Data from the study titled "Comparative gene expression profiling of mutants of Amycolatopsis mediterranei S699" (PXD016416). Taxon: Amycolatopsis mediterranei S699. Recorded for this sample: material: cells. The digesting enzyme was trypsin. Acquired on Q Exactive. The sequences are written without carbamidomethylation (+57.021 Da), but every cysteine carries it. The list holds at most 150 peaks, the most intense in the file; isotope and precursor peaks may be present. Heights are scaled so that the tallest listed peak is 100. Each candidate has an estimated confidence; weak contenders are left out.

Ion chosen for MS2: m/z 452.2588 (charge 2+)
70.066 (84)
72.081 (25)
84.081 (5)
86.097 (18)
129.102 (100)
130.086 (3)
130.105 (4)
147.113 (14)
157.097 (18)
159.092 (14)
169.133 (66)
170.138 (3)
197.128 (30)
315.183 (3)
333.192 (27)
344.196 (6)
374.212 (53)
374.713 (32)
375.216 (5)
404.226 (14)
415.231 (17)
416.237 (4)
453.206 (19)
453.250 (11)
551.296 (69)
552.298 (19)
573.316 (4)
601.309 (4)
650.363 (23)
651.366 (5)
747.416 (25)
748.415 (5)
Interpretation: GVPVFAWK
Chance of being right: 99%
Modified residues: none
Molecular formula: C46H66N10O9
Calculated mass: 902.5014 Da
Mass error: +1.8 ppm
Intensity explained: 92%
Source protein: Adenosylhomocysteinase (ahcY, A0A9R0UD78)
Protein's organism: Amycolatopsis mediterranei
Stretches of unproven order: G1-V2
Peak annotations:
ion	m/z
immonium P	70.066
immonium V	72.081
immonium K-17	84.081
a2	129.102
y1-17	130.086
a2 iso1	130.105
y1	147.113
b2	157.097
immonium W	159.092
internal VP-28	169.133
internal VP-28 iso1	170.138
internal VP	197.128
y2-18	315.183
y2	333.192
internal PVF	344.196
y6^2	374.212
y6^2 iso1	374.713
y6^2 iso2	375.216
y3	404.226
y7-17^2	415.231
y4	551.296
y4 iso1	552.298
internal PVFAW	601.309
y5	650.363
y5 iso1	651.366
y6	747.416
y6 iso1	748.415